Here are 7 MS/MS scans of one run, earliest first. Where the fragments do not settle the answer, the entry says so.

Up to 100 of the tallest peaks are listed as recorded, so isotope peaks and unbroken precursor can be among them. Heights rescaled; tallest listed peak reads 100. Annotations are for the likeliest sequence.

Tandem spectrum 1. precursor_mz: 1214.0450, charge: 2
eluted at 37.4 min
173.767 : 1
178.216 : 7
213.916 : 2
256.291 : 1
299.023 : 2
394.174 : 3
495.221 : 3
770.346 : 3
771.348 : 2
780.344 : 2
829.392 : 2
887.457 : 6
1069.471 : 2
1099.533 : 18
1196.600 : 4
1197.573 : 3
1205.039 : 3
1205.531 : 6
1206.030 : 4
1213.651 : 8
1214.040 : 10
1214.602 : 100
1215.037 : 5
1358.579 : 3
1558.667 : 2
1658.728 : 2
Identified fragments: y3+ at 394.174; y4+ at 495.221; y6+ at 770.346; b11+ at 1358.579; b13+ at 1558.667; precursor-H2O++ at 1205.039; precursor-NH3++ at 1205.531; precursor++ at 1214.040; y6+ isotope at 771.348; precursor-NH3++ isotope at 1206.030
Call: ELTEEQGRDYHAEVFQTC[Carbamidomethyl]SK
How sure: 0.90

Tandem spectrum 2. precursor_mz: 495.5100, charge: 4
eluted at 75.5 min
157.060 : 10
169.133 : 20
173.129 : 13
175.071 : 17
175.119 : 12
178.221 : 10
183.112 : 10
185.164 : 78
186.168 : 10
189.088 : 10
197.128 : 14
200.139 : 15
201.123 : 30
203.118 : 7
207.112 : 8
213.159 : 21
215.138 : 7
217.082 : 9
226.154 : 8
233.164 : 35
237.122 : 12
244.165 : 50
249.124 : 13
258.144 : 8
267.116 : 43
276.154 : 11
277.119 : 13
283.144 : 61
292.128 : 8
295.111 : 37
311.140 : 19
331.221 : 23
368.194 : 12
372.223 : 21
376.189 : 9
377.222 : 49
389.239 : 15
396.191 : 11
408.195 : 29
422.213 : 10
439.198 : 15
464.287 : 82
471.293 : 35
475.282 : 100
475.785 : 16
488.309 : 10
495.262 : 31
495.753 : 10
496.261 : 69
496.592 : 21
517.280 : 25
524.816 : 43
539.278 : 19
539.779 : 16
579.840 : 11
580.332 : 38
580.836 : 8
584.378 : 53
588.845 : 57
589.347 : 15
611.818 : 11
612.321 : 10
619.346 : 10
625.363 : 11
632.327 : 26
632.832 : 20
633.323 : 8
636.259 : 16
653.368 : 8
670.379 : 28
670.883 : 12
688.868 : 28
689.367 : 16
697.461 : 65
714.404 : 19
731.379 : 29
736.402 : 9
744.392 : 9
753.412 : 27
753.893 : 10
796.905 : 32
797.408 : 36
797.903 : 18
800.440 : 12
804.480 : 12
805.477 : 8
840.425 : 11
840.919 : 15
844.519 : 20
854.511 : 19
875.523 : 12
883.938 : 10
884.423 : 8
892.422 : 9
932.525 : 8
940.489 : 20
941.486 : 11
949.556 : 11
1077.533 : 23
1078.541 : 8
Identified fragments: y2+ at 276.154; y3+ at 389.239; y4+ at 488.309; y5+ at 625.363; y7+ at 940.489; y8++ at 539.278; y10++ at 632.327; y11++ at 688.868; y13++ at 796.905; y14++ at 840.425; y15++ at 883.938; b2+ at 213.159; y2-H2O+ at 258.144; y6-H2O+ at 736.402; y12-H2O++ at 744.392; a2+ at 185.164; a2+ isotope at 186.168; y8++ isotope at 539.779; y10++ isotope at 632.832; y11++ isotope at 689.367; y13++ isotope at 797.408; y13++ 2nd isotope at 797.903; y14++ isotope at 840.919; y7+ isotope at 941.486
Call: VLSSSEISVHWEHVLEK
How sure: 0.99
Likely co-fragmented peptide: M[Oxidation]FLLVGAPK, 2+, precursor 496.28. Ions: y2+ at 244.165; b2+ at 295.111; y4+ at 372.223; b3+ at 408.195; y5+ at 471.293; y6+ at 584.378; y7+ at 697.461

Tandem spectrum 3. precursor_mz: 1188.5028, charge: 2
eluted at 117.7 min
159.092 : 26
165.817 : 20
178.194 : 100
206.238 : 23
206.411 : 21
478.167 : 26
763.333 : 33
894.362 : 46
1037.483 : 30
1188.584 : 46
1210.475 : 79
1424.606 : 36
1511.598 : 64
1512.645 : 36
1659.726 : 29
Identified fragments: y7+ at 763.333; y8+ at 894.362; y11+ at 1210.475; y13+ at 1424.606; imm W at 159.092
Call: LWSSEDFSTLNSDMGAGC[Carbamidomethyl]WGR
How sure: 0.60

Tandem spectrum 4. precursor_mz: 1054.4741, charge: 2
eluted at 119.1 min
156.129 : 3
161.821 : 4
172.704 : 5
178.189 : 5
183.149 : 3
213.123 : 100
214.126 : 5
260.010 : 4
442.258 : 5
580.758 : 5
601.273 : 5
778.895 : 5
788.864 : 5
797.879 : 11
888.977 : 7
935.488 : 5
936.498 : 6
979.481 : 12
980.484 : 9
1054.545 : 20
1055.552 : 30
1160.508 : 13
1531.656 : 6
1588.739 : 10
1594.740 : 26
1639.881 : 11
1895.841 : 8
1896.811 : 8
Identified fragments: y2+ at 213.123; b6+ at 601.273; b9+ at 979.481; b14+ at 1588.739; b16+ at 1895.841; y2+ isotope at 214.126; b9+ isotope at 980.484
Call: ISAEEALQHPYFSDFC[Carbamidomethyl]PP
How sure: 0.60

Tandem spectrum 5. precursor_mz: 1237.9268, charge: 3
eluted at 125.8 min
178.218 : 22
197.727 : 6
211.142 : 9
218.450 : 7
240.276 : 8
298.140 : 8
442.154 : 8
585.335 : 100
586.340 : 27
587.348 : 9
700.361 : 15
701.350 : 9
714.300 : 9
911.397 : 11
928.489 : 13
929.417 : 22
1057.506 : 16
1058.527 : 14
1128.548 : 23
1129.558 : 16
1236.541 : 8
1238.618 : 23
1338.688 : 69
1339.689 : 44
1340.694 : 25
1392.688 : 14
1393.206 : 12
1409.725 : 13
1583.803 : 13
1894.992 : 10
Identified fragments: y5+ at 585.335; y6+ at 700.361; y8+ at 928.489; y9+ at 1057.506; y10+ at 1128.548; y12+ at 1338.688; y13+ at 1409.725; y15+ at 1583.803; b3+ at 298.140; b10+ at 929.417; y13-NH3+ at 1392.688; b10-H2O+ at 911.397; internal PL at 211.142; y5+ isotope at 586.340; y5+ 2nd isotope at 587.348; y10+ isotope at 1129.558; y12+ isotope at 1339.689; y12+ 2nd isotope at 1340.694
Call: AEPMPSASSAPPASSLYSSPVNSSAPLAEDIDPELAR
How sure: 0.90

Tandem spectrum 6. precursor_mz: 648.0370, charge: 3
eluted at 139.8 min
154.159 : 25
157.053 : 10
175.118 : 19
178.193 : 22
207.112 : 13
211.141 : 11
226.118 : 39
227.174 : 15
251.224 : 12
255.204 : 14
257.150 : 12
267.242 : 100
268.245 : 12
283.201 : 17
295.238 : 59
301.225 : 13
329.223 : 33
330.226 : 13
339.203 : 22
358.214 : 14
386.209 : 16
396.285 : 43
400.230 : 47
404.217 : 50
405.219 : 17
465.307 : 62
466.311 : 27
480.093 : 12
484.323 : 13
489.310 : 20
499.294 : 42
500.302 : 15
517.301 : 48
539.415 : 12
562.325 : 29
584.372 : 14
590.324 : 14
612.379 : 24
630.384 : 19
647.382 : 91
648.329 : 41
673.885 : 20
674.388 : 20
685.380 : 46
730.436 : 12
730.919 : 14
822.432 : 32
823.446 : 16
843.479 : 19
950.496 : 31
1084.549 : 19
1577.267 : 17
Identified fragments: y1+ at 175.118; y4+ at 400.230; y5+ at 499.294; y6+ at 685.380; y7+ at 822.432; y8+ at 950.496; y12++ at 673.885; y13++ at 730.436; y15+++ at 562.325; internal PGA at 226.118; internal PQL at 339.203; y12++ isotope at 674.388
Call: VGTPQLLALVQHWVPGAR
How sure: 0.90

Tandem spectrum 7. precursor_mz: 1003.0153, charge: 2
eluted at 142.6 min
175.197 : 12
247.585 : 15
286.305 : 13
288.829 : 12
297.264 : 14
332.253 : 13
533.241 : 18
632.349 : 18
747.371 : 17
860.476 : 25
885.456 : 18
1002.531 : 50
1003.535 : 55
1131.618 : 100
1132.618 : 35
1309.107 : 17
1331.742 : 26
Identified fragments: y5+ at 632.349; y6+ at 747.371; y7+ at 860.476; y10+ at 1131.618; y12+ at 1331.742; y10+ isotope at 1132.618
Call: LSSQEESIGTLLDAIIC[Carbamidomethyl]R
How sure: 0.90

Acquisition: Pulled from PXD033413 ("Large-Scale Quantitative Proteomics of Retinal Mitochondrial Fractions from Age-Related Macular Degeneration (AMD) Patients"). organism=Homo sapiens. Recorded for this sample: material: retinal pigment epithelium, organelle-enriched fraction; clinical group: early AMD (Minnesota Grading System stage 2). For digestion, trypsin was used. Which instrument? Orbitrap Fusion Lumos.